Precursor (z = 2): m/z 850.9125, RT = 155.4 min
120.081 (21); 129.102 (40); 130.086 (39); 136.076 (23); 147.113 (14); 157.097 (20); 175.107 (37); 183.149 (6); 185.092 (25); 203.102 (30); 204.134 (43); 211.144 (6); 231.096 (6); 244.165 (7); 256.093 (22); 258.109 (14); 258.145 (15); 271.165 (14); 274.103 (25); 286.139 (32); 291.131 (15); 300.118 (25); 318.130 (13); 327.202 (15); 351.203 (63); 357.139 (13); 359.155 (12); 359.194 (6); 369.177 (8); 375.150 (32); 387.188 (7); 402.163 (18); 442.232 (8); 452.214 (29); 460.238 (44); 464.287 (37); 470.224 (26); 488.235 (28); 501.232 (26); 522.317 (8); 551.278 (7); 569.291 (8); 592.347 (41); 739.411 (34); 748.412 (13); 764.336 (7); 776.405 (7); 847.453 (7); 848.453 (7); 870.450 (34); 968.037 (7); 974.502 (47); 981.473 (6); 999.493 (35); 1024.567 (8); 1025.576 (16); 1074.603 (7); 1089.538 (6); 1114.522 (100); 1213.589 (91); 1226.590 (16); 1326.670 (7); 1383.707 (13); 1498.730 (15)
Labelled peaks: 147.113 y1 +K; 204.134 y2 +G; 351.203 y3 +F; 464.287 y4 +L; 592.347 y6 +GA; 739.411 y7 +F; 870.450 y8 +M; 999.493 y9 +E; 1114.522 y10 +D; 1213.589 y11 +V; 1326.670 y12 +L; 1383.707 y13 +G; 1498.730 y14 +D; 203.102 b2 +TT; 318.130 b3 +D; 375.150 b4 +G; 488.235 b5 +L; 129.102 y1-H2O; 130.086 y1-NH3; 185.092 b2-H2O; 300.118 b3-H2O; 357.139 b4-H2O; 470.224 b5-H2O; 569.291 b6-H2O; 175.107 a2; 460.238 a5; 256.093 int(TDG-H2O); 274.103 int(TDG); 286.139 int(DGL); 387.188 int(TDGL); 120.081 F immonium
Candidates:
- TTDGLVDEMFGALFGK (99%)
Chemical formula: C76H117N17O25S; Error: -1.3 ppm; Matched intensity: 70%; Bond coverage: 13 of 15; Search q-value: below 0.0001; Protein match: UNC-45/Cro1/She4 central domain-containing protein (NEMVEDRAFT_v1g245134, A7SGJ7); Residues: 155-170; Species: Nematostella vectensis; Observed mass: 1699.810 Da; Order not shown by the fragments: G11-A12

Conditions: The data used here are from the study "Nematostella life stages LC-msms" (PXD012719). Taxonomy: Nematostella vectensis. Digestion enzyme: trypsin. Instrument = Q Exactive; fragmentation = HCD.